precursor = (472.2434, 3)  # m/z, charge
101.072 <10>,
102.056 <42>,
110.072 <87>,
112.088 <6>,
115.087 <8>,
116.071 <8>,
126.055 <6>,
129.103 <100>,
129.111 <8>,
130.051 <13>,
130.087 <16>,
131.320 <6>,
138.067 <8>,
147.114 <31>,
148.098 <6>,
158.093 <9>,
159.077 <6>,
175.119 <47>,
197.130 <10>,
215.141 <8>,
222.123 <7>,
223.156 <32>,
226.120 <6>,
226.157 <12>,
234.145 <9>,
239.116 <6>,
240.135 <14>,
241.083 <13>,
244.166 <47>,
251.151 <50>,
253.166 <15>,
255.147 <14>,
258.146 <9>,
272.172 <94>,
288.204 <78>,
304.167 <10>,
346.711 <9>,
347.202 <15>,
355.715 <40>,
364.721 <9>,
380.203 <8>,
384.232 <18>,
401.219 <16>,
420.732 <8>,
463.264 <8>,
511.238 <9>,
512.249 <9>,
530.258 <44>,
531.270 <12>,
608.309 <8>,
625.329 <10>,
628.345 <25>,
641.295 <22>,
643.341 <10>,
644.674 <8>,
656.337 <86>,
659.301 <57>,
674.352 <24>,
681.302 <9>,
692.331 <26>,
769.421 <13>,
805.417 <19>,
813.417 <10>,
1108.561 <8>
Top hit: EKKQEIEEEPR (prob. 99%)
Chemical formula: C59H99N17O23
Precursor mass error: -1.1 ppm
Bond coverage: 7 of 10
Observed mass: 1413.708 Da
Residues the ladder does not order: E1-K2, K3-E5
Identified fragments:
immonium Q	101.07
a1	102.06
immonium R-NH3	112.09
y1-NH3	158.09
y1	175.12
b2-H2O	240.14
y2-NH3	255.15
b2	258.15
y2	272.17
y3	401.22
y4-H2O	512.25
y4	530.26
b5-H2O	625.33
y5-H2O	641.30
b5	643.34
y5	659.30

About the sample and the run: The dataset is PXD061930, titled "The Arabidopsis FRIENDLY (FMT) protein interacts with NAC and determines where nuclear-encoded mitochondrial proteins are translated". The sample was taken from Arabidopsis thaliana. For digestion, trypsin was used. Source instrument: Q Exactive Plus.